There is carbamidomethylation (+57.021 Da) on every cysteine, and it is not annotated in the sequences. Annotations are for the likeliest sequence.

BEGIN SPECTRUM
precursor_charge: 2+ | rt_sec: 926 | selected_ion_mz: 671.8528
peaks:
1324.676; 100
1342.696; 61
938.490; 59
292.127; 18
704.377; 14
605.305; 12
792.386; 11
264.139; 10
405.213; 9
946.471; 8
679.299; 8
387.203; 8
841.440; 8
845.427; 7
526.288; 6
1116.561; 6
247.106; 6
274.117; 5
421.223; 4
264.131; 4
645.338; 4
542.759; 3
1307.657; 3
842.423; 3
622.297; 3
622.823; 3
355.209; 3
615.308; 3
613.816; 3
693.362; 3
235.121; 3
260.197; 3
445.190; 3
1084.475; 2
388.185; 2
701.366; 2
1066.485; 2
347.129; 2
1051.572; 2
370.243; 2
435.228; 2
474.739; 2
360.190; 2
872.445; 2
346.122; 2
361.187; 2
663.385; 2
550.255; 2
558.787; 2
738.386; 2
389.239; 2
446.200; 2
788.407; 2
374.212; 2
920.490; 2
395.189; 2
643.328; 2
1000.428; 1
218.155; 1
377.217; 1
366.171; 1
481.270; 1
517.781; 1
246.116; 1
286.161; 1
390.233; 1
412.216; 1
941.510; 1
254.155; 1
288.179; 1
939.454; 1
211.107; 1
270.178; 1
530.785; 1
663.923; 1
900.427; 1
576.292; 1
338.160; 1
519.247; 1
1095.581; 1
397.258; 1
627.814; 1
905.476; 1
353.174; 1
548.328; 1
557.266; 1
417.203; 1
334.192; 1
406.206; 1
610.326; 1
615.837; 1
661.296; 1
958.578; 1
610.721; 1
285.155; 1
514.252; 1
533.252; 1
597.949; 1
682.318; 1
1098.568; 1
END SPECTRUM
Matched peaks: 260.197 (y2 +IK), 389.239 (y3 +E), 605.305 (y5 +TD), 704.377 (y6 +V), 841.440 (y7 +H), 421.223 (y7 2+), 938.490 (y8 +P), 1051.572 (y9 +I), 526.288 (y9 2+), 292.127 (b2 +QY), 405.213 (b3 +I), 738.386 (b6 +PHV), 412.216 (y7-H2O 2+), 920.490 (y8-H2O), 517.781 (y9-NH3 2+), 274.117 (b2-H2O), 387.203 (b3-H2O), 388.185 (b3-NH3), 622.297 (b5-NH3), 361.187 (b6-NH3 2+), 1066.485 (b9-NH3), 533.252 (b9-H2O 2+), 264.131 (a2), 377.217 (a3), 1342.696 (precursor), 346.122 (internal-TDE), 445.190 (internal-VTDE), 550.255 (internal-PHVTD), 679.299 (internal-PHVTDE)
Leading candidate: QYIPHVTDEIK
ID confidence: 0.99
Monoisotopic mass: 1341.6929 Da
Mass error: -1.4 ppm
Bond coverage: 7 of 10
Organism: Akkermansia muciniphila
Measured neutral mass: 1341.691 Da
Cleavage: one end was not made by the enzyme
Residues whose order the peaks leave open: Q1-Y2, T7-D8, I10-K11

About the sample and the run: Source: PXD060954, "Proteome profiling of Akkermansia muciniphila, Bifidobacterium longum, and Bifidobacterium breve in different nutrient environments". The sample was taken from Akkermansia muciniphila ATCC BAA-835. The digestion used trypsin. Note that the instrument was timsTOF Pro.